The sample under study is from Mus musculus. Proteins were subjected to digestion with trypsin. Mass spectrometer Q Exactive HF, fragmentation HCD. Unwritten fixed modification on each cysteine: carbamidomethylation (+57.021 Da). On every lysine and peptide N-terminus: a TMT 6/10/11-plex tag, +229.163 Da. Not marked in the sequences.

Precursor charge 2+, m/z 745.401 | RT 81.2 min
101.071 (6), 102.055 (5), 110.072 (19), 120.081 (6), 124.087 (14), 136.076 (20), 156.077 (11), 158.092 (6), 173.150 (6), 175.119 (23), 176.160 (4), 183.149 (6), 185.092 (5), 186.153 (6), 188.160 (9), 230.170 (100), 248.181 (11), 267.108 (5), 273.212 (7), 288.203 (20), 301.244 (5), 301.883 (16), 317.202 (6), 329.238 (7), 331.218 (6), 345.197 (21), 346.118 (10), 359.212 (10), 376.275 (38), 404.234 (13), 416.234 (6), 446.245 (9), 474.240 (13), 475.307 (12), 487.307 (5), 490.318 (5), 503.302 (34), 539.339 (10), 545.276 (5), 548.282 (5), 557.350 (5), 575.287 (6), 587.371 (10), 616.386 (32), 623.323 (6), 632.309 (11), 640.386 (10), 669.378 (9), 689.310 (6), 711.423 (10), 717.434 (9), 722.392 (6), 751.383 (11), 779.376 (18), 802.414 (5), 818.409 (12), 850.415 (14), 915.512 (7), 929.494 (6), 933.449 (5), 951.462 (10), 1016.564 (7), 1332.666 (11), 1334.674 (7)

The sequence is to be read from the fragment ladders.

Precursor record: m/z 745.401 | charge 2+ | neutral mass 1488.787 Da.

y series | from C-terminus | start H2O + H+ (19.018):
y1 376.275: +357.257 = K(+229.16)
y2 539.339: +163.064 = Y
y3 640.386: +101.047 = T
y4 711.423: +71.037 = A
y6 915.512: +204.089 = a gap, perhaps F + G
y7 1016.564: +101.052 = T
Beyond the last y ion, up to the whole peptide (MH+): 473.23 = a gap, perhaps D + E, after taking off the terminal +229.16

From the N-terminus, the b series, with one proton (1.007) as its origin:
b1 345.197: +344.190 = D with the terminal +229.16
b2 474.240: +129.043 = E
b3 575.287: +101.047 = T
b4 632.309: +57.022 = G
b5 779.376: +147.067 = F
b6 850.415: +71.039 = A
b7 951.462: +101.047 = T
Remainder from the last b ion to MH+ minus water: 520.32 = a gap, perhaps K(+229.16) + Y

matched_peptide = DETGFATYK; calculated_mass = 1488.787 Da.

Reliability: 0.99
Fragment annotation: 102.055 -> imm E; 120.081 -> imm F; 136.076 -> imm Y; 230.170 -> whole tag; 317.202 -> a1+; 345.197 -> b1+; 376.275 -> y1+; 446.245 -> a2+; 474.240 -> b2+; 539.339 -> y2+; 575.287 -> b3+; 632.309 -> b4+; 640.386 -> y3+; 711.423 -> y4+; 751.383 -> a5+; 779.376 -> b5+; 850.415 -> b6+; 915.512 -> y6+; 933.449 -> b7-H2O+; 951.462 -> b7+; 1016.564 -> y7+